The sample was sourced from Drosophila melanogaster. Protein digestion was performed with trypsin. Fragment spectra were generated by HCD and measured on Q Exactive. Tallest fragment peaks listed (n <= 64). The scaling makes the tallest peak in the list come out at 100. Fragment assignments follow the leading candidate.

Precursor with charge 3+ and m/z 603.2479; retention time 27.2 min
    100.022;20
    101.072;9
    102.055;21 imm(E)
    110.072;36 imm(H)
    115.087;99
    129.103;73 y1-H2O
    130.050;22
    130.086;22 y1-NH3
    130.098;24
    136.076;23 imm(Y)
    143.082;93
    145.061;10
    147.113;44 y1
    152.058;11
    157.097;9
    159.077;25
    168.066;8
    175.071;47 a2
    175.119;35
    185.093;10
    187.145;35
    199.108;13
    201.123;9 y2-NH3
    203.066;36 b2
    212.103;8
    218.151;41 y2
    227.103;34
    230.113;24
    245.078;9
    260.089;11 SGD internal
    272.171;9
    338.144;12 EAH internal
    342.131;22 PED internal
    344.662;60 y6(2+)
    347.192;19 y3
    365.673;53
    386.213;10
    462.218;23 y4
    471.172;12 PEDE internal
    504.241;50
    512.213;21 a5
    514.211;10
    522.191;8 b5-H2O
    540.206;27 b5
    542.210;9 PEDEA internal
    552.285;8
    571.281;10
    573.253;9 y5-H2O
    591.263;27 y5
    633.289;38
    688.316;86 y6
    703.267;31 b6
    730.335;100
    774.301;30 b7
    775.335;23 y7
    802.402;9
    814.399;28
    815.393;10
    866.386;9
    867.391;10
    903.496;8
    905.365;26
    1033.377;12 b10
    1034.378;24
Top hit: DSEAHYASGDSPEDEAK 0.99
Mods: none
Chemical formula: C73H106N20O34
Intensity explained: 47%
Cleavages seen: 11 of 16
Neutral mass: 1806.722 Da
Order not fixed by the main ion series: D1-S2, E3-H5, S8-D10